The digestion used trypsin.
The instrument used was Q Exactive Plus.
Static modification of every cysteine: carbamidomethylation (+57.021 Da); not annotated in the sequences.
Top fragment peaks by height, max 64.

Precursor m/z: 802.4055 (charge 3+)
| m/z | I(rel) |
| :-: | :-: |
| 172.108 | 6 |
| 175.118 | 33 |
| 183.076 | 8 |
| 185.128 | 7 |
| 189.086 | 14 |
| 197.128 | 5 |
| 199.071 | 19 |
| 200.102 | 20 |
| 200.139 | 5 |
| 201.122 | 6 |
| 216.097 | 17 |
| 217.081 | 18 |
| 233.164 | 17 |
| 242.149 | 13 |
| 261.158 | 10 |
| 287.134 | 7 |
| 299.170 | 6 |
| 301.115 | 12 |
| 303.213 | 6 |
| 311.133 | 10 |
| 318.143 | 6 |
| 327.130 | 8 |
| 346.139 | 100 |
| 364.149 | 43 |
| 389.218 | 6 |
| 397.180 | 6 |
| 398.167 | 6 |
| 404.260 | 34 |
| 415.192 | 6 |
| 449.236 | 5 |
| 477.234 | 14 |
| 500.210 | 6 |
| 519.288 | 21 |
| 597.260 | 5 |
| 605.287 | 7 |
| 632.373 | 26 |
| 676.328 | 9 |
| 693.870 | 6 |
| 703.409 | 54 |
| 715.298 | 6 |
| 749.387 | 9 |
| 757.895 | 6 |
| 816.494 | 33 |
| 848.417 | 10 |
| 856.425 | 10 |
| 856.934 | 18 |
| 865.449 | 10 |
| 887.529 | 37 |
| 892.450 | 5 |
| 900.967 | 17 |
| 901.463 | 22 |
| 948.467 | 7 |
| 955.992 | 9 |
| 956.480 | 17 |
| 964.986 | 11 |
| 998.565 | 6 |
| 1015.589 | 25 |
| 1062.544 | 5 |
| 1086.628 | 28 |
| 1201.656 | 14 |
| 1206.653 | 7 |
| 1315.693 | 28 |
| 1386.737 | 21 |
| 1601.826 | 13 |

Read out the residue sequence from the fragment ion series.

Precursor (3+) at m/z 802.4055: neutral mass 2404.195 Da.

Take water plus a proton (19.018) as the start and read the y series from the C-terminus:
y1 175.118: +156.100 = R
y2 303.213: +128.095 = K
y3 404.260: +101.047 = T
y4 519.288: +115.028 = D
y5 632.373: +113.085 = L/I
y6 703.409: +71.036 = A
y7 816.494: +113.085 = L/I
y8 887.529: +71.035 = A
y9 1015.589: +128.060 = Q
y10 1086.628: +71.039 = A
y11 1201.656: +115.028 = D
y12 1315.693: +114.037 = N
y13 1386.737: +71.044 = A
y15 1601.826: +215.089 = tentatively N + T, or Q + S, order unknown
Last y -> MH+ (whole peptide): 803.38 = a gap of unknown composition

The b ladder begins at 1.007 (a proton) and is read from the N-terminus:
b2 217.081: +216.074 = tentatively D + T, or E + S, order unknown
b3 364.149: +147.068 = F
b4 477.234: +113.085 = L/I
b5 605.287: +128.053 = Q
b6 676.328: +71.041 = A

b 676.328 plus y 1601.826 differs from the neutral mass plus two protons by 128.06 = Q

These steps get as far as {216.074}FLQAQ{215.089}ANDAQALALDTKR, leaving the gaps open. L = Leu or Ile.

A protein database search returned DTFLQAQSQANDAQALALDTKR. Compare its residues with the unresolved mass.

DT weighs 216.075, for the gap of 216.074.
SQ weighs 215.091, for the gap of 215.089.
Peptide mass: 2404.198 Da (calculated).

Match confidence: confident
Fragment annotation:
ion	m/z
internal QA-CO	172.108
y1	175.118
internal AL	185.128
a2	189.086
b2-H2O	199.071
internal QA	200.102
internal QS	216.097
b2	217.081
internal FL-CO	233.164
internal LQ	242.149
internal FL	261.158
internal AQS	287.134
internal AND	301.115
y2	303.213
b3-H2O	346.139
b3	364.149
internal FLQ	389.218
y3	404.260
internal QAQS	415.192
a4	449.236
b4	477.234
y4	519.288
b5	605.287
y5	632.373
b6	676.328
y13++	693.870
y6	703.409
y14-NH3++	749.387
y14++	757.895
y7	816.494
y16-NH3++	856.934
y16++	865.449
y8	887.529
y17-NH3++	892.450
y17++	900.967
y17++ iso1	901.463
y18-H2O++	955.992
y18-NH3++	956.480
y18++	964.986
y9-NH3	998.565
y9	1015.589
y10	1086.628
y11	1201.656
y12	1315.693
y13	1386.737
y15	1601.826